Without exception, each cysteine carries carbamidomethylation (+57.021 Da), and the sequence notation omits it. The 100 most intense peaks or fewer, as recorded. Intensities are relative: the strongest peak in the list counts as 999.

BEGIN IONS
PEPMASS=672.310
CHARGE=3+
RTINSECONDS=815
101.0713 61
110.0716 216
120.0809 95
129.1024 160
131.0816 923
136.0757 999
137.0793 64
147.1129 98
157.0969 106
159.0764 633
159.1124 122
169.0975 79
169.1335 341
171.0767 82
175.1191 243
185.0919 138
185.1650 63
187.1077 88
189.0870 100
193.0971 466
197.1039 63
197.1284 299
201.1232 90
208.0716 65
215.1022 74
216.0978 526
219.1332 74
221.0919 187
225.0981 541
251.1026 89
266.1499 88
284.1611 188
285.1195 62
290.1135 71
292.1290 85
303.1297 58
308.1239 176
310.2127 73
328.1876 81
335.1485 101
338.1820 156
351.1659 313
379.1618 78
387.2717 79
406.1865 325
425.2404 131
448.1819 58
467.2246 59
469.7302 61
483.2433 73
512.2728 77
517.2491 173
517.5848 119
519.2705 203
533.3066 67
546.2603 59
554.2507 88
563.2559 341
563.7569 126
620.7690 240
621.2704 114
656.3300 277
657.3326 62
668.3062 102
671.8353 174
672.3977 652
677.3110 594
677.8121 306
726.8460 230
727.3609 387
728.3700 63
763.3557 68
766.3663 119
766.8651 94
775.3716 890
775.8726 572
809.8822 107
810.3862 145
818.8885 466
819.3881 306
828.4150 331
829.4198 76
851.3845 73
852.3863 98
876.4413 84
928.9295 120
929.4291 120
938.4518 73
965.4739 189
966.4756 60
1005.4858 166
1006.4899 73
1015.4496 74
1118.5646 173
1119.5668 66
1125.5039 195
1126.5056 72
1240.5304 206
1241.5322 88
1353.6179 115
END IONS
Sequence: SAGYSPVLDCHTAHIACR 0.99
Chemical formula: C84H131N27O27S2
Calculated mass: 2013.9149 Da
Share of listed intensity explained: 73%
From protein: Elongation factor 1-alpha (TEF1, P02994)
Termini: one end was not made by the enzyme
Peaks accounted for:
mz,ion
136.0757,imm(Y)
131.0816,a2
775.3716,y13(2+)
159.0764,b2
677.3110,y11(2+)
775.8726,y13(2+)+i
216.0978,b3
193.0971,internal GY-CO
818.8885,y14(2+)
727.3609,y6
169.1335,internal PV-CO
828.4150,y7
406.1865,y3
351.1659,a4
677.8121,y11(2+)+i
819.3881,y14(2+)+i
197.1284,internal PV
656.3300,y5
175.1191,y1
620.7690,y10(2+)
726.8460,y12(2+)
110.0716,imm(H)
1240.5304,y10
519.2705,y4
1125.5039,y9
965.4739,y8
284.1611,internal SPV
221.0919,internal GY
308.1239,internal GYS
810.3862,y14-H2O(2+)+i
185.0919,internal SP
425.2404,internal PVLD
928.9295,y16(2+)
929.4291,y16(2+)+i
766.3663,y13-H2O(2+)
1353.6179,y11
621.2704,y10(2+)+i
809.8822,y14-H2O(2+)
157.0969,internal SP-CO
668.3062,y11-H2O(2+)
335.1485,y2
766.8651,y13-H2O(2+)+i
251.1026,internal YS
266.1499,internal SPV-H2O
1241.5322,y10+i
554.2507,y9-H2O(2+)
292.1290,internal AGY
328.1876,internal VLD
379.1618,b4
829.4198,y7+i
483.2433,y8(2+)
310.2127,internal PVL
1126.5056,y9+i
290.1135,internal GYS-H2O
137.0793,imm(Y)+i
728.3700,y6+i
657.3326,y5+i
966.4756,y8+i
448.1819,b5-H2O

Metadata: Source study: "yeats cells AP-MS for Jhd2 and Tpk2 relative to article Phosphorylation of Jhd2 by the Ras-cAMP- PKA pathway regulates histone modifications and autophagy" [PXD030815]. The material is from Saccharomyces cerevisiae. Digestion enzyme: trypsin. Acquisition: HCD on Q Exactive HF.